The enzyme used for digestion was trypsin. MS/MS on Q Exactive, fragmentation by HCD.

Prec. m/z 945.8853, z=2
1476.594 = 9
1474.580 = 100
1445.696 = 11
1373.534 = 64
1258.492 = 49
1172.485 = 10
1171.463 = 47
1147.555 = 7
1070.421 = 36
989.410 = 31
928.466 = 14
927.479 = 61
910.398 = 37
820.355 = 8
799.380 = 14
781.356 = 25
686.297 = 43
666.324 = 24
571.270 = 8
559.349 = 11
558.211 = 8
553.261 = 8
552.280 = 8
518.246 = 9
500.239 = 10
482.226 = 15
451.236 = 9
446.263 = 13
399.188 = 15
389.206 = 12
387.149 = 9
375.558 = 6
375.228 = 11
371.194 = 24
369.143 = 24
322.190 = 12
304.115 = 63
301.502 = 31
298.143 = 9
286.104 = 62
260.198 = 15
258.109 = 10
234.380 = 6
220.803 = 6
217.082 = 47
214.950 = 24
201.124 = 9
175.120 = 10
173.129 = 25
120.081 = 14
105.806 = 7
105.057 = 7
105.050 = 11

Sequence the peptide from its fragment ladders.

The neutral mass is 1889.756 Da for the 2+ precursor at m/z 945.8853.

y-ion ladder, read starting at the C-terminus, from H2O plus a proton (19.018):
y1 175.120: +156.102 = R
y2 322.190: +147.070 = F
y3 451.236: +129.046 = E
y4 552.280: +101.044 = T
y5 666.324: +114.044 = N
y6 781.356: +115.032 = D
y7 910.398: +129.042 = E
y8 1070.421: +160.023 = C(+57.02)
y9 1171.463: +101.042 = T
y10 1258.492: +87.029 = S
y11 1373.534: +115.042 = D
y12 1474.580: +101.046 = T
Remaining mass between the last y ion and MH+: 416.18 = a gap, left open

b series (read from the N-terminus; start 1.007, a proton):
b2 217.082: +216.075 = a gap that could be D + T, or E + S
b3 304.115: +87.033 = S
b5 518.246: +214.131 = a gap that could be L/I + T

Joining the ladders at b 304.115 and y 1474.580: 113.08 = L/I

Partial sequence: (216.075 Da)SLTDSTC[Carbamidomethyl]EDNTEFR. Read L as L or I.

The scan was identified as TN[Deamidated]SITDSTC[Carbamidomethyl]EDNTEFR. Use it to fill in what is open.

TN[Deamidated] accounts for the 216.075 gap (calc. 216.075).
Its calculated mass is 1889.759 Da, and the precursor gives 1889.756.

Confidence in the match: 98%
Labelled peaks:
mz,ion
1474.580,y12
1373.534,y11
304.115,b3
286.104,b3-18
1258.492,y10
1171.463,y9
217.082,b2
910.398,y7
1070.421,y8
781.356,y6
173.129,internal-SI-28
666.324,y5
399.188,b4-18
120.081,imm(F)
322.190,y2
500.239,b5-18
175.120,y1
451.236,y3
201.124,internal-SI
518.246,b5
552.280,y4